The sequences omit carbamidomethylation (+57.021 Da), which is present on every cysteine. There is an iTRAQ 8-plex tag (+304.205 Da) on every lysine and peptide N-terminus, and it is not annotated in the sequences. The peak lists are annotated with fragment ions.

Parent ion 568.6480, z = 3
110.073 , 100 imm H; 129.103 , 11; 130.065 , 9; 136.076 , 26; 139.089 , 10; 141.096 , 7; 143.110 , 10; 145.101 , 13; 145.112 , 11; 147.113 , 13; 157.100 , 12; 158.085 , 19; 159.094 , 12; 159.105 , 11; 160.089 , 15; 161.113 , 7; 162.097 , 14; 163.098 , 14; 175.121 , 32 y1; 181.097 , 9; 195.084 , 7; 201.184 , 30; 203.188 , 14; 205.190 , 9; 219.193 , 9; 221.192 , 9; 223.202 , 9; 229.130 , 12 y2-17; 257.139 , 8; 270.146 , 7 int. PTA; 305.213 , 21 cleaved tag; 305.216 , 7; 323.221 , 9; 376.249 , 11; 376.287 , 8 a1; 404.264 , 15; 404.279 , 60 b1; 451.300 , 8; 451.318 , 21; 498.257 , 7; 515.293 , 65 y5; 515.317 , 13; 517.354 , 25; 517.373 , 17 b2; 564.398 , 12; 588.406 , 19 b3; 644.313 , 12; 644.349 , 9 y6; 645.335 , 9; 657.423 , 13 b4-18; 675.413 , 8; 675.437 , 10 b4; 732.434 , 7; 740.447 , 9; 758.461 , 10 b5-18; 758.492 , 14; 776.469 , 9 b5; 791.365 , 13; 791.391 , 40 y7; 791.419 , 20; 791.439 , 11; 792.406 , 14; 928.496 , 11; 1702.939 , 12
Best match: VLASTHFEPTAAR
P(correct): 0.99
Modified residues: only the fixed ones | Formula: C69[13C]7H122N21[15N]O22 | Theoretical neutral mass: 1702.9309 Da | Bond coverage: 9 of 12 | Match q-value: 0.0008

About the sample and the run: Species: Felis catus. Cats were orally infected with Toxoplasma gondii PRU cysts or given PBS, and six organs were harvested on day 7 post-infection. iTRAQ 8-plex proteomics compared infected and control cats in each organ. Sample conditions: time: 7 days post-infection. Digestion was done with trypsin. Instrument of acquisition: TripleTOF 5600.